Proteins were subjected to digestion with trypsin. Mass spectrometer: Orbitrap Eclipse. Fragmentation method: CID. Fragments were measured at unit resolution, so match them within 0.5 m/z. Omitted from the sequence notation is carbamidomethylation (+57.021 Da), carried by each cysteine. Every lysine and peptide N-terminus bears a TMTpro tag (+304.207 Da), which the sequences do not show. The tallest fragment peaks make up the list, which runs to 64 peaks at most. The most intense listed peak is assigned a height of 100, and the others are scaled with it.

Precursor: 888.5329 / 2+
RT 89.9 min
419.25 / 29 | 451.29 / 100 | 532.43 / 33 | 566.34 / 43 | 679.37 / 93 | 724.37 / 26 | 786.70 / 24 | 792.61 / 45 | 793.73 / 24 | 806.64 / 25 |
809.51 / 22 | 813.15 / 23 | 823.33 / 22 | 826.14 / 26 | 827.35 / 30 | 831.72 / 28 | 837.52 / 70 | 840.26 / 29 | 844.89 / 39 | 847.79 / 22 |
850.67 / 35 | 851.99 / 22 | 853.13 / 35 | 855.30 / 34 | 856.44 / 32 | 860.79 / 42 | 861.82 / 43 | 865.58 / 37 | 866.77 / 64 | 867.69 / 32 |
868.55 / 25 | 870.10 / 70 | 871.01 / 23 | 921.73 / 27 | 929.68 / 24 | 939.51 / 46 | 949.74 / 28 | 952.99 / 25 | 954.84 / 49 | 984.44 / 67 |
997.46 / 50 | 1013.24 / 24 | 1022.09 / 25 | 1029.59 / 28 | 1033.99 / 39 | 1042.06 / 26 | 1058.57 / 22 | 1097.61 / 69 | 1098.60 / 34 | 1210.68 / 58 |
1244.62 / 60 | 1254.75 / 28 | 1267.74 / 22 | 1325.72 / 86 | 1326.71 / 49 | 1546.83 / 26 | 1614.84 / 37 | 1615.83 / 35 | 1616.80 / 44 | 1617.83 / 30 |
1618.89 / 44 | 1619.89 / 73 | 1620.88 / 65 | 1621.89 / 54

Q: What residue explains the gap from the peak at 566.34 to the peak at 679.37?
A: Peak-to-peak difference 113.03; matches leucine or isoleucine (L/I), residue mass 113.08.

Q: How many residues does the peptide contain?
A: 10 residues in total.

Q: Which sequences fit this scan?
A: GFTNLFILDK, probability 99%

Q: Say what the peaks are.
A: 451.29: y(1)+, 679.37: y(3)+, 1325.72: b(9)+, 837.52: b(5)+, 1097.61: b(7)+, 984.44: b(6)+, 1210.68: b(8)+, 1326.71: b(9)+ M+1, 939.51: y(5)+, 792.61: y(4)+, 566.34: y(2)+, 1098.60: b(7)+ M+1, 724.37: b(4)+, 793.73: y(4)+ M+1, 809.51: a(5)+, 1267.74: y(8)+

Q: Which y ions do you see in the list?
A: y1, y2, y3, y4, y5 and y8.

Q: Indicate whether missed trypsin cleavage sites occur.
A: No.

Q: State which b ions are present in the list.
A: b4, b5, b6, b7, b8 and b9.